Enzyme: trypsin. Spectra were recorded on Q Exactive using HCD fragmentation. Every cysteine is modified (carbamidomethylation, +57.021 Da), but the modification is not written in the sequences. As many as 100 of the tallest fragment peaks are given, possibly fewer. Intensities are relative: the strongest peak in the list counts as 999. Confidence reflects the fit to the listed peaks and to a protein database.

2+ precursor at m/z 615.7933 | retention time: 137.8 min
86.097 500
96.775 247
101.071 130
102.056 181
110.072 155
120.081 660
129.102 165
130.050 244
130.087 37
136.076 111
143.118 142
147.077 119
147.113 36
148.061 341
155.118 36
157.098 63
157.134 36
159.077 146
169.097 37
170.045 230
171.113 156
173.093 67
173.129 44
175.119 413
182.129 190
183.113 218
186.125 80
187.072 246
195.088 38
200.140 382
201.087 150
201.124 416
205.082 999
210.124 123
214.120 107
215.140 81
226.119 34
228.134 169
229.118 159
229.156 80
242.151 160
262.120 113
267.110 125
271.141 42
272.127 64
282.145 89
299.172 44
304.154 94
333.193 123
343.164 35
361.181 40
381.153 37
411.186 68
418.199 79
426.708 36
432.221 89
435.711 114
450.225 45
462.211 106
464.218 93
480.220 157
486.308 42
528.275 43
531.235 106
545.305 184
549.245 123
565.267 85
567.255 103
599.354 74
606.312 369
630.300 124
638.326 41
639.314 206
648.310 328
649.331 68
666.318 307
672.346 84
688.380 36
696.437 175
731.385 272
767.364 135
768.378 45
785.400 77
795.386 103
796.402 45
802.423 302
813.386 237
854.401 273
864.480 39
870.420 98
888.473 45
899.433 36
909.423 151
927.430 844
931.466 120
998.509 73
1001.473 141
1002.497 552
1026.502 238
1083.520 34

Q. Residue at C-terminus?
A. Glutamate, symbol E.

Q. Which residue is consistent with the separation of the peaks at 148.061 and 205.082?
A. They sit 57.021 apart, and that matches glycine (G) (residue mass 57.021).

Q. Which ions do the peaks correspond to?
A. 148.061 y1 +E; 205.082 y2 +G; 304.154 y3 +V; 418.199 y5 +GG; 565.267 y6 +F; 267.110 b2 +EH; 381.153 b4 +GG; 480.220 b5 +V; 567.255 b6 +S; 666.318 b7 +V; 813.386 b8 +F; 870.420 b9 +G; 435.711 b9²⁺; 927.430 b10 +G; 464.218 b10²⁺; 1026.502 b11 +V; 1083.520 b12 +G; 130.050 y1-H2O; 187.072 y2-H2O; 343.164 y4-H2O; 462.211 b5-H2O; 549.245 b6-H2O; 648.310 b7-H2O; 795.386 b8-H2O; 426.708 b9-H2O²⁺; 909.423 b10-H2O; 102.056 a1; 638.326 a7; 785.400 a8; 899.433 a10; 998.509 a11; 129.102 internal GV-CO; 157.098 internal GV; 195.088 internal HG; 214.120 internal GGV; 262.120 internal FGG; 271.141 internal GGVG; 110.072 imm. H; 120.081 imm. F

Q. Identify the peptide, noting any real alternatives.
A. EHGGVSVFGGVGE
How sure: 98%